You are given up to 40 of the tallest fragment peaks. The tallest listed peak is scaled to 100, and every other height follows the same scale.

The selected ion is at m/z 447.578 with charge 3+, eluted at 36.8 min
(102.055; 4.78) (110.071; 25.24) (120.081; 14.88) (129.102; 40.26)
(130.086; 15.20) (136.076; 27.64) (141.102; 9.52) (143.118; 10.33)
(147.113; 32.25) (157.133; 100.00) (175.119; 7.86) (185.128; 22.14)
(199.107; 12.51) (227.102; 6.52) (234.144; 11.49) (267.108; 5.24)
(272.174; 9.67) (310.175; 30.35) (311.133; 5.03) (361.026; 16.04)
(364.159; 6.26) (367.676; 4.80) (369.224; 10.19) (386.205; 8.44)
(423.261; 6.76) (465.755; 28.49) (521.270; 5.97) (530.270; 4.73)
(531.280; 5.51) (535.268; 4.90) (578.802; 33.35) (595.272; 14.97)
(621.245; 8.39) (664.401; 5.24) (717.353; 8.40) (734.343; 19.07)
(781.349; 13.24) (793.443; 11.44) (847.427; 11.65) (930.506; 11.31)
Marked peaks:
y1 147.113
y2 310.175
y3 423.261
y5 664.401
y6 793.443
y7 930.506
y7++ 465.755
y9++ 578.802
y9+++ 386.205
b2 185.128
y1-H2O 129.102
y1-NH3 130.086
y8-H2O++ 521.270
a2 157.133
int. PE-CO 199.107
int. PE 227.102
int. EH 267.108
int. PEH 364.159
int. PEHEQL 734.343
E immonium 102.055
H immonium 110.071
Y immonium 136.076
Likeliest peptide: ALPEHEQLIYK - firm
Modifications: none; Molecular formula: C62H97N15O18; Calculated mass: 1339.7136 Da; Cleavages seen: 7 of 10; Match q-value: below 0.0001; Source protein: Signal recognition particle subunit SRP68 (100123460, A0A7M7GC05); Position in protein: 188-198; Taxon: Nasonia vitripennis; Stretches of unproven order: A1-L2, P3-E4, Q7-L8

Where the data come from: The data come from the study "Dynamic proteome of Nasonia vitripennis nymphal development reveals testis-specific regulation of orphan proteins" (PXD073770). Sample species: Nasonia vitripennis. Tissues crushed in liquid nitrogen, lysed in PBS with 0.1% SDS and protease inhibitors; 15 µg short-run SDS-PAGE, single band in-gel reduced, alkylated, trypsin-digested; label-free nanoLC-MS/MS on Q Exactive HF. The proteins had been digested by trypsin. Instrument: Q Exactive HF.